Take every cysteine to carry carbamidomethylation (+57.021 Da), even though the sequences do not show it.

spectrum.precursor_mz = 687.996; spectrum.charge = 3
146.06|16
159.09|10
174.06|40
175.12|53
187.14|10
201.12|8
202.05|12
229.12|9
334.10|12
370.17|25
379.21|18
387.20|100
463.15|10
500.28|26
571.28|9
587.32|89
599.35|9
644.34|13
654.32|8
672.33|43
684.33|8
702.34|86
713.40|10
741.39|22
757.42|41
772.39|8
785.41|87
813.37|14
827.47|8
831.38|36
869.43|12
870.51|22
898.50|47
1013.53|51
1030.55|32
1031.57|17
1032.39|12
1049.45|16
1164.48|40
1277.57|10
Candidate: GELRDTILDW[+31.9898]EDSLPDR
Certainty: good
Modifications: dioxidation on W10
Formula: C87H136N24O34
Observed mass: 2060.966 Da
Fragment ions:
387.20: y3
587.32: y5
785.41: b7
702.34: y6
175.12: y1
1013.53: b9
898.50: b8
672.33: b6
757.42: a7
1164.48: y9
831.38: y7
500.28: y4
370.17: y3-NH3
870.51: a8
1049.45: y8
813.37: y7-H2O
644.34: a6
334.10: internal DW[+31.9898]
463.15: internal DW[+31.9898]E
159.09: imm(W)
1277.57: y10
229.12: internal LD
571.28: b5
654.32: b6-H2O
201.12: internal SL
684.33: y6-H2O

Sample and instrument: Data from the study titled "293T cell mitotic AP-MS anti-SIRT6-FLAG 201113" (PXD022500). The sample was obtained from Homo sapiens. Experimental condition: strain: HEK293T; material: cells; treatment: paclitaxel (mitotic arrest); time: mitosis; medium: DMEM with 10% fetal bovine serum; extract: anti-FLAG immunoprecipitation, in-gel digest. Cleavage enzyme: trypsin. Note that the data were acquired on Q Exactive HF with HCD fragmentation.